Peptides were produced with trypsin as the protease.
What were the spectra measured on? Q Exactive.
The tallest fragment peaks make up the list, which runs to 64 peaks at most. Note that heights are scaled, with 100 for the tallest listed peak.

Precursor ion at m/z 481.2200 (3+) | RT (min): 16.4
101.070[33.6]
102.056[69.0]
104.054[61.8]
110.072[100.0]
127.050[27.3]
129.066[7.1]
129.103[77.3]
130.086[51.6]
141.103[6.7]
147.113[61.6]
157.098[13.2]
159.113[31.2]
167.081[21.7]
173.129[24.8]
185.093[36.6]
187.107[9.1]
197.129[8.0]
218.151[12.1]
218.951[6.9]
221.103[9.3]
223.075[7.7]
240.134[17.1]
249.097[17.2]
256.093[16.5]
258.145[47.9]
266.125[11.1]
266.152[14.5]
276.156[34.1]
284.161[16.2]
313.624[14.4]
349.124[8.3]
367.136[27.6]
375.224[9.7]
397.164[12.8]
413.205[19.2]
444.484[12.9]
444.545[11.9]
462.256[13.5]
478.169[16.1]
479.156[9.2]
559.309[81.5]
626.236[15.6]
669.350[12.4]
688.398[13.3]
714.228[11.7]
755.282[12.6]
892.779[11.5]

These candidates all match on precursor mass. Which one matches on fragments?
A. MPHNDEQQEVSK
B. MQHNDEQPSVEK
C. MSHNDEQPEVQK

Selected: B, MQHNDEQPSVEK. b and y ions matched to peaks: 2 for A, 9 for B and 1 for C.

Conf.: 0.99
Assignments:
| m/z | ion |
|---|---|
| 101.070 | imm. Q |
| 102.056 | imm. E |
| 104.054 | imm. M |
| 110.072 | imm. H |
| 129.103 | y1-18 |
| 130.086 | y1-17 |
| 147.113 | y1 |
| 157.098 | internal PS-28 |
| 159.113 | internal SV-28 |
| 167.081 | internal PS-18 |
| 185.093 | internal PS |
| 187.107 | internal SV |
| 258.145 | y2-18 |
| 266.125 | internal QH |
| 266.152 | internal PSV-18 |
| 276.156 | y2 |
| 284.161 | internal PSV |
| 313.624 | b5^2+ |
| 367.136 | internal HND |
| 375.224 | y3 |
| 397.164 | b3 |
| 413.205 | internal PSVE |
| 462.256 | y4 |
| 559.309 | y5 |
| 626.236 | b5 |
| 755.282 | b6 |